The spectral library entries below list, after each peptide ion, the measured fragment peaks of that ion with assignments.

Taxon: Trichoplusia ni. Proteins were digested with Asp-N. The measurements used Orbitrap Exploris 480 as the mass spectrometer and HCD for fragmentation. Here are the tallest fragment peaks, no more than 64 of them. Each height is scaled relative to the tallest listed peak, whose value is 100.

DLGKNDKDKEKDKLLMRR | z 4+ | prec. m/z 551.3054
127.799 / 4%
129.102 / 53%
175.120 / 12% <y1>
182.268 / 5%
185.835 / 4%
186.124 / 19% <internal GK>
187.108 / 10%
201.123 / 100% <a2>
229.119 / 6% <b2>
260.753 / 4%
408.766 / 38% <y6(2+)>
433.926 / 4%
434.260 / 6%
439.600 / 11% <y10(3+)>
466.282 / 4% <y7(2+)>
490.029 / 5%
494.280 / 14% <y16(4+)>
494.528 / 9% <y16(4+) iso1>
514.645 / 5%
514.961 / 6%
518.297 / 8%
520.641 / 13% <y12(3+)>
521.311 / 9%
522.550 / 26% <y17(4+)>
522.800 / 25% <y17(4+) iso1>
530.328 / 17% <y8(2+)>
542.550 / 5%
542.798 / 10%
547.052 / 14% <parent-17(4+)>
547.304 / 14% <parent-17(4+) iso1>
548.047 / 5%
576.159 / 5%
591.323 / 6%
591.658 / 8%
594.851 / 16% <y9(2+)>
596.996 / 22% <y14(3+)>
634.690 / 5%
638.694 / 6%
639.698 / 6% <y15(3+)>
640.032 / 10% <y15(3+) iso1>
643.304 / 6% <b6>
644.027 / 6%
647.357 / 6%
653.029 / 22%
653.699 / 17%
658.703 / 75% <y16(3+)>
658.898 / 14% <y10(2+)>
674.131 / 5%
683.042 / 6%
693.848 / 8% <b12(2+)>
716.411 / 13% <y11(2+)>
716.912 / 18% <y11(2+) iso1>
780.455 / 5% <y12(2+)>
780.958 / 7% <y12(2+) iso1>
894.993 / 8% <y14(2+)>
900.495 / 6%
1402.149 / 5%
1752.638 / 4%
1753.519 / 5%
2012.695 / 4%
Chance of being right: 0.99

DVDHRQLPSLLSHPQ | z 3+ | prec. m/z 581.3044
127.087 / 5%
129.103 / 23%
136.076 / 6%
144.651 / 4%
147.077 / 28% <y1>
147.083 / 4%
157.098 / 5% <internal PS-28>
185.092 / 7% <internal PS>
187.108 / 48% <a2>
192.128 / 5%
201.087 / 5%
215.103 / 7% <b2>
225.099 / 6% <internal SH>
244.129 / 100% <y2>
325.133 / 5%
360.202 / 5%
362.181 / 16%
376.178 / 36% <b6(2+)>
381.187 / 6% <y3>
418.723 / 40%
432.719 / 33% <b7(2+)>
439.740 / 12% <y8(2+)>
468.217 / 6% <y4>
482.226 / 11%
507.317 / 7%
515.757 / 11% <b9-18(2+)>
524.764 / 17% <b9(2+)>
571.343 / 6%
617.342 / 8%
623.288 / 8% <b5>
635.355 / 13% <internal PSLLSH>
636.345 / 5%
672.360 / 9% <b12-18(2+)>
706.893 / 13% <y12(2+)>
735.902 / 6%
751.348 / 14% <b6>
764.407 / 15% <y13(2+)>
781.421 / 13% <y7>
836.440 / 14% <a7>
864.432 / 24% <b7>
878.474 / 35% <y8>
1161.609 / 5% <b10>
1343.708 / 9% <b12-18>
1361.714 / 10% <b12>
Chance of being right: 0.99